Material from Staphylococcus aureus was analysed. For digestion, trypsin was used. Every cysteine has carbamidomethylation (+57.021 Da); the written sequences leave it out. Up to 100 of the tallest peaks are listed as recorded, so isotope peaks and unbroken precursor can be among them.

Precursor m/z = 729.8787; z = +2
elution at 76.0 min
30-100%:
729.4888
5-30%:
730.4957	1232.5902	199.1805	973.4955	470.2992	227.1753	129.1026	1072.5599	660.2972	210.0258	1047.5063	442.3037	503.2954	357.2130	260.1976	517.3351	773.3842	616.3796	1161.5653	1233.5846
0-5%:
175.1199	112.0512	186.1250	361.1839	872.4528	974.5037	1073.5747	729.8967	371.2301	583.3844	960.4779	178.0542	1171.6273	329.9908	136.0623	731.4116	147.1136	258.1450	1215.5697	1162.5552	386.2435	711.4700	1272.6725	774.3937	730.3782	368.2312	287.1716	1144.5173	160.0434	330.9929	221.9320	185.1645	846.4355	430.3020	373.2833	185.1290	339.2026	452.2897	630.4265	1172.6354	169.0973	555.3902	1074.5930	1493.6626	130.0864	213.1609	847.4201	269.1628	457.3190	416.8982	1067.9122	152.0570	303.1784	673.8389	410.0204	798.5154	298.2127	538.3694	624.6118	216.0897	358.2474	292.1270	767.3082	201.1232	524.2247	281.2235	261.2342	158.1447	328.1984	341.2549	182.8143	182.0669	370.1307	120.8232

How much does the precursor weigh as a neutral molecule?
The value is 1457.743 Da, the product of (m/z − 1.00728) and 2.

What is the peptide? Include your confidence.
IIANSNDDISLQR (99%)

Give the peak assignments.
  1232.5902 y11
  199.1805 a2
  227.1753 b2
  1047.5063 y9
  503.2954 y4
  616.3796 y5
  1233.5846 y11 13C
  175.1199 y1
  960.4779 y8
  1215.5697 y11-NH3
  1144.5173 y10-NH3
  846.4355 y7
  303.1784 y2
  298.2127 b3